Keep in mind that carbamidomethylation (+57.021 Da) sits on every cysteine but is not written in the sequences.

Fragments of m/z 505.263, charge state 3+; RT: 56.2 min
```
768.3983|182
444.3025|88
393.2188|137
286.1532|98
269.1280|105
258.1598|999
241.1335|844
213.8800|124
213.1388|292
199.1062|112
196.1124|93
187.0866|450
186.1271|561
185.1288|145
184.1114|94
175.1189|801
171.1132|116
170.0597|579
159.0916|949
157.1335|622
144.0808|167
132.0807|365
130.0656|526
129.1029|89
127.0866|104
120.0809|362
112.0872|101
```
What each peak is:
- 175.1189: y1 +R
- 444.3025: y3 +IR
- 393.2188: y6 2+ +PED
- 286.1532: b2 +WV
- 768.3983: y6-NH3
- 258.1598: a2
- 112.0872: R-NH3 immonium
- 159.0916: W immonium
Ranking:
1) WVALSGDPEDIRR (prob. 90%)
Calculated mass: 1512.7685 Da
Bond coverage: 4 of 12
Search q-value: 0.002
Residues the ladder does not order: W1-V2, A3-D7, P8-D10, I11-R12

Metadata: Source organism: Microbacterium sp. LEw-1055. Recorded for this sample: strain: Viu22. Proteins were digested with trypsin. The instrument used was Q Exactive HF.